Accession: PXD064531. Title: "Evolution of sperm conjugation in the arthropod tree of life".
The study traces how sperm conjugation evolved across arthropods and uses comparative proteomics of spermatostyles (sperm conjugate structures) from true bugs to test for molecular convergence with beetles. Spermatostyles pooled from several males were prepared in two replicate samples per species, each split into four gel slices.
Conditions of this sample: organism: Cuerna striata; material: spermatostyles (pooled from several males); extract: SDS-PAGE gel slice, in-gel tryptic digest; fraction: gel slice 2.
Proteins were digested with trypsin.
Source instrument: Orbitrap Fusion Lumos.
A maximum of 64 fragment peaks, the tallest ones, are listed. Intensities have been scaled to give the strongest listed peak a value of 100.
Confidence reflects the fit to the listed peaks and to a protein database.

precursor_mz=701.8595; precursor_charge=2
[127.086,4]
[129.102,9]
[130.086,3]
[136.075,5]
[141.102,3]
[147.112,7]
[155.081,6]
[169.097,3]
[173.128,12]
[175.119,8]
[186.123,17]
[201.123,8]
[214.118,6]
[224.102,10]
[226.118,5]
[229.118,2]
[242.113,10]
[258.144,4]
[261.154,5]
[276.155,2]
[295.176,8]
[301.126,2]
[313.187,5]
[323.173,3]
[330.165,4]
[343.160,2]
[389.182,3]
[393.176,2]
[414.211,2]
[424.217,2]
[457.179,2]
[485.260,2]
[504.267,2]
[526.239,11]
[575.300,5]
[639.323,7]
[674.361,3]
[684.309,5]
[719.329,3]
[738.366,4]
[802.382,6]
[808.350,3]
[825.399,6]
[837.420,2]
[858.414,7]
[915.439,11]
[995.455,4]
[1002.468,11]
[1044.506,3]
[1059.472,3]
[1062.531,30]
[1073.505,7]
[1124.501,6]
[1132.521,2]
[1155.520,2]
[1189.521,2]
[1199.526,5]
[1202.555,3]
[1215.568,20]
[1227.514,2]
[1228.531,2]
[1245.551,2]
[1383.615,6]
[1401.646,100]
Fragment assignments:
147.112	y1 +K
261.154	y2 +N
424.217	y3 +Y
674.361	y5 +HI
837.420	y6 +Y
1062.531	y8 +PQ
155.081	b2 +GP
242.113	b3 +S
129.102	y1-H2O
130.086	y1-NH3
224.102	b3-H2O
323.173	b4-H2O
127.086	a2
214.118	a3
389.182	internal-PQY
414.211	internal-YHI
526.239	internal-PQYH
639.323	internal-PQYHI
802.382	internal-PQYHIY
136.075	immonium Y
Likeliest peptide: GPSVPQYHIYNK, probability 99%
Molecular formula: C65H95N17O18 | Mass error: +0.2 ppm | Bonds covered: 8 of 11 | Source protein: Venom dipeptidyl peptidase 4 (g.34849, A0A1B6GG80) | Location: 471-482 | Measured neutral mass: 1401.704 Da | Order not shown by the fragments: G1-P2, P5-Q6, H8-I9
Probably mixed in: SLEASGPEDEAGIK (2+), giving b2 201.123, b3 330.165, y8 858.414, y9 915.439, y10 1002.468, y11 1073.505, y12 1202.555